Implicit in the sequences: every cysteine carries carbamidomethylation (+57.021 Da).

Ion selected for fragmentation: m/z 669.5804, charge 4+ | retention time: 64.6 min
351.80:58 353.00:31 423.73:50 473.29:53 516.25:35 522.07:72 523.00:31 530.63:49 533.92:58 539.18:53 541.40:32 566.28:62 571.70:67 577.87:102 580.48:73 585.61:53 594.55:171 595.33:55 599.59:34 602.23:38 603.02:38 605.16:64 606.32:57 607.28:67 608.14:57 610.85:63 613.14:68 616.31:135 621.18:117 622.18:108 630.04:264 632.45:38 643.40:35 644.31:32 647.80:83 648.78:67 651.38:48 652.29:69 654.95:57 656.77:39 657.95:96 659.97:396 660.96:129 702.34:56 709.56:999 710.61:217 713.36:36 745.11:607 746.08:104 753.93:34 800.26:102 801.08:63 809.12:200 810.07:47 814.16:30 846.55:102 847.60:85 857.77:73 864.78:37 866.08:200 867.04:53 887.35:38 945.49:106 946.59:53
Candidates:
1) FAHLYVDVNQAVDCLLDQGDARR [99%]
PTMs: only the fixed ones | Calculated mass: 2674.2922 Da | Error: +0.1 ppm | Matched intensity: 50% | Bonds covered: 8 of 22 | Measured neutral mass: 2674.292 Da | Order not fixed by the main ion series: F1-Y5, V6-D7, D13-D17, Q18-R23
Annotated peaks:
577.87  y15³⁺
594.55  b10²⁺
630.04  b11²⁺
632.45  b5
659.97  y11²⁺
702.34  y6
709.56  y12²⁺
745.11  y13²⁺
809.12  y14²⁺
846.55  b7
866.08  y15²⁺
945.49  b8
946.59  b8 M+1

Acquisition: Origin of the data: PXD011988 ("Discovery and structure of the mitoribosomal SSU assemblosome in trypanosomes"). The sample material stems from Trypanosoma brucei brucei TREU927. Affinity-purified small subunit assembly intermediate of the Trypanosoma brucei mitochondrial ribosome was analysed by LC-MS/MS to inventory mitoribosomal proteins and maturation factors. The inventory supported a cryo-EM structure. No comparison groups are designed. Conditions of this sample: strain: TREU927; material: affinity-purified mitoribosomal small subunit assembly intermediate. The digest was prepared with trypsin. Spectrometer: LTQ Orbitrap Elite. Fragment m/z values are accurate only to about 0.5.